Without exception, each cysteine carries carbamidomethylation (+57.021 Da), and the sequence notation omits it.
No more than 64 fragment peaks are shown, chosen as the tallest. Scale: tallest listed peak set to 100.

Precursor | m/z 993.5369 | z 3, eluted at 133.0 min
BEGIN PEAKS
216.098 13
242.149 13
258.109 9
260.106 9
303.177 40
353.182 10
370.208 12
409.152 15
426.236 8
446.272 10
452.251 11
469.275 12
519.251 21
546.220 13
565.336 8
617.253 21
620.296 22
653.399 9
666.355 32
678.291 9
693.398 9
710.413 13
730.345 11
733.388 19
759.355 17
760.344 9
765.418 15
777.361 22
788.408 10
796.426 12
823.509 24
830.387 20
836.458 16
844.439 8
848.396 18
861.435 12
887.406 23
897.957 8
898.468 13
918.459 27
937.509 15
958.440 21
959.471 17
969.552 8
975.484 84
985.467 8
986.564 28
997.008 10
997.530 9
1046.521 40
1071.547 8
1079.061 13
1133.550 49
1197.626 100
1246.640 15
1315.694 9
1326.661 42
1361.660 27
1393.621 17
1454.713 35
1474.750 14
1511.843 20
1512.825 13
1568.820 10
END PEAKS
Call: QLQVLAGIYPISQIQEPYTAVGYLASR [0.99]
Monoisotopic mass: 2977.5913 Da | Matched intensity: 37% | Bond coverage: 15 of 26 | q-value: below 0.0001
Marked peaks:
BEGIN PEAKS
216.098 13 unknown
242.149 13 b2
258.109 9 unknown
260.106 9 unknown
303.177 40 unknown
353.182 10 b3-NH3
370.208 12 b3
409.152 15 unknown
426.236 8 internal PISQ
446.272 10 y4
452.251 11 b4-NH3
469.275 12 b4
519.251 21 unknown
546.220 13 unknown
565.336 8 b5-NH3
617.253 21 unknown
620.296 22 unknown
653.399 9 b6
666.355 32 y6
678.291 9 unknown
693.398 9 b7-NH3
710.413 13 b7
730.345 11 unknown
733.388 19 unknown
759.355 17 unknown
760.344 9 unknown
765.418 15 y7
777.361 22 unknown
788.408 10 unknown
796.426 12 unknown
823.509 24 b8
830.387 20 unknown
836.458 16 y8
844.439 8 unknown
848.396 18 unknown
861.435 12 unknown
887.406 23 unknown
897.957 8 unknown
898.468 13 unknown
918.459 27 unknown
937.509 15 y9
958.440 21 unknown
959.471 17 unknown
969.552 8 b9-NH3
975.484 84 unknown
985.467 8 unknown
986.564 28 b9
997.008 10 y18++
997.530 9 unknown
1046.521 40 unknown
1071.547 8 unknown
1079.061 13 unknown
1133.550 49 unknown
1197.626 100 y11
1246.640 15 y23-H2O++
1315.694 9 unknown
1326.661 42 y12
1361.660 27 unknown
1393.621 17 unknown
1454.713 35 y13
1474.750 14 unknown
1511.843 20 unknown
1512.825 13 unknown
1568.820 10 unknown
END PEAKS

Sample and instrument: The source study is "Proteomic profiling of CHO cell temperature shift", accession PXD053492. The sample derives from Cricetulus griseus. The sample: strain: CHO-K1 (monoclonal antibody producing); material: cells; medium: SFM-II; treatment: 37 °C (no shift). The enzyme used for digestion was trypsin. Which instrument and fragmentation? Orbitrap Eclipse and HCD.